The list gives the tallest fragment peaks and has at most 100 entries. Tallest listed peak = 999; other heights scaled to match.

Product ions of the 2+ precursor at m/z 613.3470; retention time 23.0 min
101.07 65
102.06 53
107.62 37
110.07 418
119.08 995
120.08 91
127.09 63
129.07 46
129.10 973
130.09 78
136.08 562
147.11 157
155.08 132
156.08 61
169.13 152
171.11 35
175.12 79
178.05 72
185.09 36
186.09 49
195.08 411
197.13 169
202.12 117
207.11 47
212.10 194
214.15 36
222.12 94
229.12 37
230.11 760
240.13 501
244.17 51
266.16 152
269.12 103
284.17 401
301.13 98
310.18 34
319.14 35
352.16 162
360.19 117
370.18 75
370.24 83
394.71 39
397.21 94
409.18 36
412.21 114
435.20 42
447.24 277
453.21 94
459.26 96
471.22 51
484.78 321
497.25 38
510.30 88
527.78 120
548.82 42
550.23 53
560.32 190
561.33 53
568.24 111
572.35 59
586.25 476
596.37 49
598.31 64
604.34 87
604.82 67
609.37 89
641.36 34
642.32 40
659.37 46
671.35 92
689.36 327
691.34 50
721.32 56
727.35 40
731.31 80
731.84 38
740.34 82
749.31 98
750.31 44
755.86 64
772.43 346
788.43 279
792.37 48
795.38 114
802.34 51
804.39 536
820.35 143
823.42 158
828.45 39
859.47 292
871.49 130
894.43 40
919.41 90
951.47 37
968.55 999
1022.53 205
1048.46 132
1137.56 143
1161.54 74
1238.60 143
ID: EKPVYVLSYK 0.99
Calculated monoisotopic mass: 1224.6754 Da; Mass error: +3.3 ppm; Intensity explained: 30%; Cleavages seen: 9 of 9; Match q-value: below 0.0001; Measured neutral mass: 1224.679 Da; Stretches of unproven order: none
Fragment annotation: 102.06 = a1, 129.10 = y1-H2O, 130.09 = y1-NH3, 136.08 = imm(Y), 147.11 = y1, 240.13 = b2-H2O, 310.18 = y2, 360.19 = int. PVY, 397.21 = y3, 459.26 = int. PVYV, 484.78 = y8++, 510.30 = y4, 548.82 = y9++, 604.34 = p-H2O++, 609.37 = y5, 772.43 = y6, 871.49 = y7, 968.55 = y8
Further peaks fit a co-eluting peptide: TQPGGGTTDYAVEIYHK (3+, m/z 612.97): 230.11 = b2, 284.17 = y2, 447.24 = y3, 560.32 = y4, 689.36 = y5, 788.43 = y6, 859.47 = y7, 1022.53 = y8, 1137.56 = y9, 1238.60 = y10

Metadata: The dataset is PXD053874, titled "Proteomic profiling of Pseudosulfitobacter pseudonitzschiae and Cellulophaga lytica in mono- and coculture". Species in the dataset: Cellulophaga lytica and Pseudosulfitobacter pseudonitzschiae. Recorded for this sample: material: cells from agar colonies; medium: RMAR agar (1.2% agar). Protease for the digest: trypsin. Spectra were acquired by HCD fragmentation; the instrument was Orbitrap Exploris 480.